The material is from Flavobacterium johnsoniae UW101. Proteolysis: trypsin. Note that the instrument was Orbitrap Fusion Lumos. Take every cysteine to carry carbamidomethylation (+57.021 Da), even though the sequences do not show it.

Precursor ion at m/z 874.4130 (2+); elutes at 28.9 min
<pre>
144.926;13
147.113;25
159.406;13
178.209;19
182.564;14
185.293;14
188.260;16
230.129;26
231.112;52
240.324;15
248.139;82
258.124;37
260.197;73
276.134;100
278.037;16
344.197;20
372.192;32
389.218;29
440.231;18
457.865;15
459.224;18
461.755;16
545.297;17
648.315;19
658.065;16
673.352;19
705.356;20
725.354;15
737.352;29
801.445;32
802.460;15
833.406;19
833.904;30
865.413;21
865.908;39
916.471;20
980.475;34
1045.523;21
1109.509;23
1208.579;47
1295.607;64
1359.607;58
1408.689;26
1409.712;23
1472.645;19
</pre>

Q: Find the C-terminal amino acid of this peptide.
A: Lysine, written K.

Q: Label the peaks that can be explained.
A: y_1 147.113; a_2 248.139; b_2-H2O 258.124; y_2 260.197; b_2 276.134; b_3-NH3 372.192; b_3 389.218; b_4-NH3 459.224; y_6-CH4SO 673.352; y_6 737.352; y_7-CH4SO 801.445; parent-H2O^2+ 865.413; parent-NH3^2+ 865.908; y_8-CH4SO 916.471; y_8 980.475; y_9 1109.509; y_10-CH4SO 1208.579; y_11-CH4SO 1295.607; y_11 1359.607; y_12-CH4SO 1408.689

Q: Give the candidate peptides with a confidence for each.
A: QFISYEDKQSM[Oxidation]DLK (almost certain)

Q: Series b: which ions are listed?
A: b2 and b3.

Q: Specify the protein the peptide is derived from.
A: Chitinase ChiA (chiA, A5FB63), residues 413 to 426.

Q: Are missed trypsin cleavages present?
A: 1 left uncut: after K8.